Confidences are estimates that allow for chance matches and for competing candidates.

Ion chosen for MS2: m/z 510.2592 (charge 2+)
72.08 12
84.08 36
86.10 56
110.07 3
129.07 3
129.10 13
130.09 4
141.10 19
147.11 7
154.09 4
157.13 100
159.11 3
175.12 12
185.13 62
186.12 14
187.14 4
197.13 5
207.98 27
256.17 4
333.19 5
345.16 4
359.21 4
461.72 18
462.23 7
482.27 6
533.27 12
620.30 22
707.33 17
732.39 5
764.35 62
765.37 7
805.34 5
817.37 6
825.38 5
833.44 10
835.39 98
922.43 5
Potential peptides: {"ALAGSSAESAR": "99%"}
Error: -0.5 ppm
Cleavages seen: 8 of 10
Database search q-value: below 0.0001
Protein: Oxidoreductase (RAM_47140, A0A9R0UGC0)
Species: Amycolatopsis mediterranei
Annotation: 86.10: L/I immonium, 129.07: internal AG, 157.13: a2, 175.12: y1, 185.13: b2, 256.17: b3, 333.19: y3, 345.16: y7-H2O++, 462.23: y4, 533.27: y5, 620.30: y6, 707.33: y7, 764.35: y8, 817.37: y9-H2O, 835.39: y9

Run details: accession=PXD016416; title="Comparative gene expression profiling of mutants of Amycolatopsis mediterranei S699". The sample is from Amycolatopsis mediterranei S699. Conditions of this sample: material: cells. The protease here was trypsin. Note that the instrument was Q Exactive.